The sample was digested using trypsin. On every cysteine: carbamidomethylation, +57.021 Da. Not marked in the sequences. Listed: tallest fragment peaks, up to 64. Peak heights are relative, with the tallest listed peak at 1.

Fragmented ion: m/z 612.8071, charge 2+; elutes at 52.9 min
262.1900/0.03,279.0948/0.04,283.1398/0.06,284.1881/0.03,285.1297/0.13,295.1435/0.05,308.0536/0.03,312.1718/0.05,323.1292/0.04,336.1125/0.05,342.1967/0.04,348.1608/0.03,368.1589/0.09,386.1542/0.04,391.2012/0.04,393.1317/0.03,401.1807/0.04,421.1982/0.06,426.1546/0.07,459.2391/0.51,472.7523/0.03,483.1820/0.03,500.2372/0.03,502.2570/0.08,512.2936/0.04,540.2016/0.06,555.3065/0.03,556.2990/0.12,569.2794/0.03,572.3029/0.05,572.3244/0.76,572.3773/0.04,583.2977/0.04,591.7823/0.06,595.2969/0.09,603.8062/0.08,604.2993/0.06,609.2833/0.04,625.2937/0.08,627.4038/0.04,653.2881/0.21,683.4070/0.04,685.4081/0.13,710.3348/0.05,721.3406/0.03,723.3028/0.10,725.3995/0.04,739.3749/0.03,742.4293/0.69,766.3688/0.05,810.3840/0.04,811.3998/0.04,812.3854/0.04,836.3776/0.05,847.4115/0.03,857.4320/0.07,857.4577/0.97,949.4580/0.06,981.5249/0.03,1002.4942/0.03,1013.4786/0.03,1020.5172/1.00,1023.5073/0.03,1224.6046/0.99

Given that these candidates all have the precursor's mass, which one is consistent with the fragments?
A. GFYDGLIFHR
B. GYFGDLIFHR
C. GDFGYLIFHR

Choice A (GFYDGLIFHR). Matched b and y ions stand at 12 for A, 9 for B and 7 for C.

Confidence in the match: 99%
Annotation:
- y8, 1020.52
- p, 1224.60
- y7, 857.46
- y4, 572.32
- y6, 742.43
- y3, 459.24
- b6, 653.29
- int(FH), 285.13
- y5, 685.41
- b3, 368.16
- p-H2O++, 603.81
- a6, 625.29
- b5, 540.20
- p-NH3++, 604.30
- y2, 312.17
- b7, 766.37
- y6-NH3, 725.40
- int(YD), 279.09
- y8-H2O, 1002.49
- b4, 483.18